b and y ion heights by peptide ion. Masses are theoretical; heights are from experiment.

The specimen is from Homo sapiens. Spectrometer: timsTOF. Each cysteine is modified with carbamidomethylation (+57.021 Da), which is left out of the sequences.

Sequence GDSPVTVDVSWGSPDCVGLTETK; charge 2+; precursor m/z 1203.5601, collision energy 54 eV
peak 248.16 / 99 y2
peak 357.14 / 62 b4
peak 478.25 / 49 y4
peak 870.42 / 39 b9
peak 1119.54 / 52 y10
peak 1143.53 / 93 b11
peak 1206.57 / 100 y11

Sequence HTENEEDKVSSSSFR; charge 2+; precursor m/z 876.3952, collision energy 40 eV
peak 583.28 / 45 y5
peak 670.32 / 71 y6
peak 740.28 / 49 b6
peak 769.38 / 100 y7
peak 855.31 / 37 b7
peak 897.48 / 38 y8

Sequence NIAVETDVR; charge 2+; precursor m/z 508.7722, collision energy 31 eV
peak 274.19 / 27 y2
peak 299.17 / 43 b3
peak 398.24 / 11 b4
peak 490.26 / 37 y4
peak 619.30 / 50 y5
peak 718.37 / 29 y6
peak 789.41 / 100 y7
peak 902.49 / 22 y8

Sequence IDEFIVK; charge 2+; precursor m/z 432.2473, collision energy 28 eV
peak 246.18 / 43 y2
peak 358.16 / 34 b3
peak 359.27 / 58 y3
peak 505.23 / 100 b4
peak 506.33 / 63 y4
peak 635.38 / 29 y5
peak 750.40 / 76 y6

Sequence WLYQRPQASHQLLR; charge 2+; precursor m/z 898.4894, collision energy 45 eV
peak 401.29 / 57 y3
peak 591.29 / 45 b4
peak 747.39 / 54 b5
peak 1043.54 / 44 b8
peak 1049.59 / 87 y9
peak 1130.57 / 100 b9

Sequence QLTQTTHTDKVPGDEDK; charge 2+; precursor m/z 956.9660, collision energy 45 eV
peak 391.18 / 80 y3
peak 506.21 / 44 y4
peak 563.23 / 64 y5
peak 660.28 / 94 y6
peak 759.35 / 100 y7
peak 887.45 / 76 y8
peak 1103.52 / 28 y10
peak 1240.58 / 89 y11
peak 1253.65 / 21 b11
peak 1651.79 / 47 b15

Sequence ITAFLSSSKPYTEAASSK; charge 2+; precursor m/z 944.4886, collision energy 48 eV
peak 433.24 / 100 b4
peak 592.29 / 73 y6
peak 953.46 / 64 y9
peak 1081.55 / 21 y10
peak 1168.58 / 55 y11

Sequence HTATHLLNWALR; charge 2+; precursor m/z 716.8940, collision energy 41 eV
peak 239.11 / 50 b2
peak 310.15 / 48 b3
peak 411.20 / 7 b4
peak 545.32 / 40 y4
peak 548.26 / 30 b5
peak 659.36 / 34 y5
peak 772.45 / 100 y6
peak 774.43 / 33 b7
peak 885.53 / 50 y7
peak 1022.59 / 33 y8
peak 1194.67 / 37 y10
peak 1295.72 / 70 y11

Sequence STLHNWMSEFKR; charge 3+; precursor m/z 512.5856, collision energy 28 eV
peak 333.68 / 59 y5^2+
peak 370.18 / 100 b6^2+
peak 439.23 / 38 b4
peak 450.28 / 59 y3
peak 553.27 / 98 b5
peak 579.32 / 43 y4
peak 617.27 / 53 b10^2+
peak 617.79 / 79 y9^2+
peak 666.36 / 51 y5
peak 674.33 / 88 y10^2+
peak 739.35 / 48 b6
peak 797.40 / 23 y6
peak 983.48 / 80 y7
peak 1097.52 / 58 y8
peak 1234.58 / 41 y9

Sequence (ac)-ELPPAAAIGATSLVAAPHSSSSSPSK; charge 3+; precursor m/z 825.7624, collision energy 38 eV
peak 479.25 / 81 b4
peak 621.31 / 100 y13^2+
peak 621.32 / 43 b6
peak 677.85 / 57 y14^2+
peak 721.37 / 51 y15^2+
peak 933.50 / 75 b10
peak 1121.57 / 14 b24^2+
peak 1121.58 / 27 b12
peak 1152.61 / 23 y25^2+
peak 1165.09 / 29 b25^2+
peak 1234.67 / 16 b13
peak 1241.61 / 41 y13

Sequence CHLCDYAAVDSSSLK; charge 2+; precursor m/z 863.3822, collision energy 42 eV
peak 411.18 / 74 b3
peak 636.32 / 53 y6
peak 735.39 / 56 y7
peak 806.43 / 67 y8
peak 1205.47 / 67 b10
peak 1315.58 / 100 y12

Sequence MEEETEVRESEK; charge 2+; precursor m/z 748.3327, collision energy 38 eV
peak 261.09 / 100 b2
peak 363.19 / 47 y3
peak 620.22 / 22 b5
peak 747.40 / 36 y6
peak 876.44 / 34 y7
peak 977.49 / 16 y8
peak 1220.51 / 66 b10
peak 1349.55 / 36 b11